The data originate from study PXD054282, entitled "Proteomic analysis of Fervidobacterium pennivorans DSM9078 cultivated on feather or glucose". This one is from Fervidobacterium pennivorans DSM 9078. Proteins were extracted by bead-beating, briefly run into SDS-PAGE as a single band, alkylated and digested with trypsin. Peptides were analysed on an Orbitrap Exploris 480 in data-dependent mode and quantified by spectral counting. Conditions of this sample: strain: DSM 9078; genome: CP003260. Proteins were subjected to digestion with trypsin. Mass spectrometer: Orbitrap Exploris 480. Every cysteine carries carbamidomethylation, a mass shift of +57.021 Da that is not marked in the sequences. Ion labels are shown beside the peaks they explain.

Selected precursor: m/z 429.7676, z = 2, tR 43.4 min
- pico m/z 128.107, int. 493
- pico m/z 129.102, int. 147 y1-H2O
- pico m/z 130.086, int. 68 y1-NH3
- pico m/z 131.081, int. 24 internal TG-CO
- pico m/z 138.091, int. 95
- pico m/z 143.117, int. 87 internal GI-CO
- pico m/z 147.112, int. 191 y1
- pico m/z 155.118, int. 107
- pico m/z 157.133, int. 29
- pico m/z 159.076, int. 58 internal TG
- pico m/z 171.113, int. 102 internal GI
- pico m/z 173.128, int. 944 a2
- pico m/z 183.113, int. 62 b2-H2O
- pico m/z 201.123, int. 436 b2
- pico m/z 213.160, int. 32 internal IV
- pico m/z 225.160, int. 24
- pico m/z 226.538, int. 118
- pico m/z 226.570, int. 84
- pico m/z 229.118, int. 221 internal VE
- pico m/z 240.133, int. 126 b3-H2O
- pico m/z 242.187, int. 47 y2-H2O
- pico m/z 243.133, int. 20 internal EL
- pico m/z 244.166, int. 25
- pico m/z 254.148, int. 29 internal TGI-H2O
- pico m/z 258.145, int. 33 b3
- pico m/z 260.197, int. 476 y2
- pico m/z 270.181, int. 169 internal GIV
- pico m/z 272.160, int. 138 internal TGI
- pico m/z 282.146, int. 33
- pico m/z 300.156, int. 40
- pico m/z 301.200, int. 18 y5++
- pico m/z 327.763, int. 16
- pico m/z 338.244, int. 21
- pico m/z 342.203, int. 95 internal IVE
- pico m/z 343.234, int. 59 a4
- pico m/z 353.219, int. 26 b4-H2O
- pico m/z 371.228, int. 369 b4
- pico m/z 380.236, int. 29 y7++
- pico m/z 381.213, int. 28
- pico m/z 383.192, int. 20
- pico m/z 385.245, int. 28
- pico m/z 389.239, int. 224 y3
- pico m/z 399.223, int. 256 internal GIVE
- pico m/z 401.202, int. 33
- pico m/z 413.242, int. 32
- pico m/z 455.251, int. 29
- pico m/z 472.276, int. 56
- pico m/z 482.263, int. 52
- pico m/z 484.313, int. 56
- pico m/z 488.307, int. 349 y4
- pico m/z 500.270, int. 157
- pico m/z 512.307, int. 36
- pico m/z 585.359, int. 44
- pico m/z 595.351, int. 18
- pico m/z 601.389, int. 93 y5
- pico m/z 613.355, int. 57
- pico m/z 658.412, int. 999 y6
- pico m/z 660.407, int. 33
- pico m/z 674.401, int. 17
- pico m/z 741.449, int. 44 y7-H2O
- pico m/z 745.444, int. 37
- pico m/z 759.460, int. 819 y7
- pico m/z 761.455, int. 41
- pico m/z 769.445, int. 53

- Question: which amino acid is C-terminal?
  Lysine, K.

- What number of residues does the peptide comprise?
  Residue count: 8.

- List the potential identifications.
  VTGIVELK
How sure: confident

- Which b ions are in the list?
  b2, b3 and b4.

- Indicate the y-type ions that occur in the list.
  y1, y2, y3, y4, y5, y6 and y7.

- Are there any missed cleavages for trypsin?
  It has none.

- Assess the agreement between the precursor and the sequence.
  The error is -1.8 ppm, given a calculated m/z of 429.7684.